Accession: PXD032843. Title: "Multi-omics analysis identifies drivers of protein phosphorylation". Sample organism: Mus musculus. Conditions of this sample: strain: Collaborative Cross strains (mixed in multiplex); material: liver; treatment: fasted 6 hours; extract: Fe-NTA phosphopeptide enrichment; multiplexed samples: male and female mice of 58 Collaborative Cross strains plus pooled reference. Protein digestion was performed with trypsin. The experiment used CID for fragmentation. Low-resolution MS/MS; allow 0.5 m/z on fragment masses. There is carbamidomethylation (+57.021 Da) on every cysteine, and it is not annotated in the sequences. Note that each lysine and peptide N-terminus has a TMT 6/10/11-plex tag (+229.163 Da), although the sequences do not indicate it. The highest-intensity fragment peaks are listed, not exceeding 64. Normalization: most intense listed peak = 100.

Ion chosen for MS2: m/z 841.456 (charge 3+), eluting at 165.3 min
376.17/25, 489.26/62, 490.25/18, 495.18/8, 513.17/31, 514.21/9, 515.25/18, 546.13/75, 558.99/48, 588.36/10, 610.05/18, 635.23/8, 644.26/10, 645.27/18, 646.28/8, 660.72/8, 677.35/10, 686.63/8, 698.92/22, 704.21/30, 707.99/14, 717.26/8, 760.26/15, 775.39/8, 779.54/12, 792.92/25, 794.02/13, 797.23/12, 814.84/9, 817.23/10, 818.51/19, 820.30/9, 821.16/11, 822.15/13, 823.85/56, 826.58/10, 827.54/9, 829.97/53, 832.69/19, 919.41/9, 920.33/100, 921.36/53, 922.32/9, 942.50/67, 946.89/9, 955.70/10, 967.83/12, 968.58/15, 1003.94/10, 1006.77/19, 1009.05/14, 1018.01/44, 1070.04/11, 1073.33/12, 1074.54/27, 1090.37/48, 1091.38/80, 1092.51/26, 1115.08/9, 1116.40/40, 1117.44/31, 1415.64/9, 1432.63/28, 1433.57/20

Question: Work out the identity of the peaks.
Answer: 376.17 -> y1+; 489.26 -> y2+; 490.25 -> y2+ isotope; 515.25 -> b3-H3PO4+; 588.36 -> y3+; 610.05 -> y9++; 645.27 -> y4+; 646.28 -> y4+ isotope; 660.72 -> y10++; 704.21 -> y11++; 707.99 -> b11-H2O++; 717.26 -> b11++; 792.92 -> y13-H2O++; 829.97 -> b13-H2O++; 919.41 -> b7-H3PO4+; 920.33 -> b6+; 921.36 -> b6+ isotope; 955.70 -> y16++; 967.83 -> b16++; 968.58 -> b17-H3PO4++; 1090.37 -> y8+; 1116.40 -> b8+; 1117.44 -> b8+ isotope; 1432.63 -> b11+; 1433.57 -> b11+ isotope

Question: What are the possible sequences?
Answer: AMT(ph)PPLPVSTQPFSNGVLK [99%]

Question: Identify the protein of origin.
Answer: A-kinase anchor protein 1, mitochondrial (Akap1, O08715), residues 485 to 503.

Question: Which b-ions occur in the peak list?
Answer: b6, b8, b11 and b16.

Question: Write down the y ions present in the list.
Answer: y1, y2, y3, y4, y8, y9, y10, y11 and y16.

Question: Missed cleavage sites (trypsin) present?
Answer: Missed cleavages: none.